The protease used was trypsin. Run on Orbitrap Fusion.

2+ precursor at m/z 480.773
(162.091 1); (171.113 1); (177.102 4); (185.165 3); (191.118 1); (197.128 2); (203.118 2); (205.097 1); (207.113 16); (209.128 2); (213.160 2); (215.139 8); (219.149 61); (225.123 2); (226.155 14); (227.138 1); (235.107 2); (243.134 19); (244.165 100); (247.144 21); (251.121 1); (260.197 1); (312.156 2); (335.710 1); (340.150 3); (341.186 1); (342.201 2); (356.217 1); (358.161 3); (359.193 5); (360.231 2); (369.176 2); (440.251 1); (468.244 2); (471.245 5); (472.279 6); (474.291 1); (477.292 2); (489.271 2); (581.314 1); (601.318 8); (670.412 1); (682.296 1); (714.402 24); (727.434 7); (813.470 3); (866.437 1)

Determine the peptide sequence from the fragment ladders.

Precursor (2+) at m/z 480.773: neutral mass 959.531 Da.

Take water plus a proton (19.018) as the start and read the y series from the C-terminus:
y2 244.165: +225.147 = a mass that would fit K + P
y3 359.193: +115.028 = D
y4 472.279: +113.086 = L/I
y5 601.318: +129.039 = E
y6 714.402: +113.084 = L/I
y7 813.470: +99.068 = V
Intact peptide (MH+) less the final y ion: 147.07 = F

The b-ion series, read from the N-terminus, with a start of 1.007 (one proton):
b2 247.144: +246.137 = a mass that would fit F + V
b3 360.231: +113.087 = L/I
b4 489.271: +129.040 = E

Putting the steps together: FVLELD[225.147]. This is not a full sequence. Mass does not tell L from I, so L stands for either.

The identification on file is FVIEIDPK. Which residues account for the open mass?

PK accounts for the 225.147 gap (calc. 225.148).
Peptide mass: 959.533 Da (calculated).

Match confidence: 0.99
Peak annotations:
y2 244.165
y3 359.193
y4 472.279
y5 601.318
y6 714.402
y7 813.470
b2 247.144
b3 360.231
b4 489.271
y2-H2O 226.155
y2-NH3 227.138
a2 219.149
VI-CO internal 185.165
VI internal 213.160
IE-CO internal 215.139
IE-H2O internal 225.123
IE internal 243.134
EID-H2O internal 340.150
VIE internal 342.201
IEI internal 356.217
EID internal 358.161
IEID internal 471.245